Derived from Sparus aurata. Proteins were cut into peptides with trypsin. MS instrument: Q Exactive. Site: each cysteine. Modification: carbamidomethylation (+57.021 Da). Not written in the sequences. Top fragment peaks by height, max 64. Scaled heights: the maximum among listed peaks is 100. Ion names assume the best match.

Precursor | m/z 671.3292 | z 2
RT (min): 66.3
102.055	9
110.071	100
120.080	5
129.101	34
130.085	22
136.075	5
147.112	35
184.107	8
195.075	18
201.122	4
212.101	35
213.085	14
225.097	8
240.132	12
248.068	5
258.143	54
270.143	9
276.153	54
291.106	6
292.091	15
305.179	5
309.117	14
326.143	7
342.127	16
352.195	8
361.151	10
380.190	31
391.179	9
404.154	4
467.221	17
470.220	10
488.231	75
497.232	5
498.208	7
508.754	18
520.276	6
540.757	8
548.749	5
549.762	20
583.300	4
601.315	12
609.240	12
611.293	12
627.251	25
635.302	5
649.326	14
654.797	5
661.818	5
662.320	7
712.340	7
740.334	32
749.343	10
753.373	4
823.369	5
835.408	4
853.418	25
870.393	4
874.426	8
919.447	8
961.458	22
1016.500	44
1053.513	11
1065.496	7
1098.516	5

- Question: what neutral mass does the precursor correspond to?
  1340.644 Da, the result of (m/z minus 1.00728) times 2.

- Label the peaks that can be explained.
  147.112 y1 +K | 276.153 y2 +E | 520.276 y4 +ML | 635.302 y5 +D | 749.343 y6 +N | 919.447 y8 +GL | 1016.500 y9 +P | 508.754 y9^2 | 212.101 b2 +NP | 326.143 b3 +N | 129.101 y1-18 | 130.085 y1-17 | 258.143 y2-18 | 195.075 b2-17 | 309.117 b3-17 | 184.107 a2 | 662.320 prec-18^2 | 497.232 PGLND internal | 102.055 imm(E)

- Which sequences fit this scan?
  NPNPGLNDMLEK
Reliability: 99%

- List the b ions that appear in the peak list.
  b2 and b3.

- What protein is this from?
  Chloride intracellular channel protein 2 (CLIC3, A0A671W8S0), residues 119 to 130.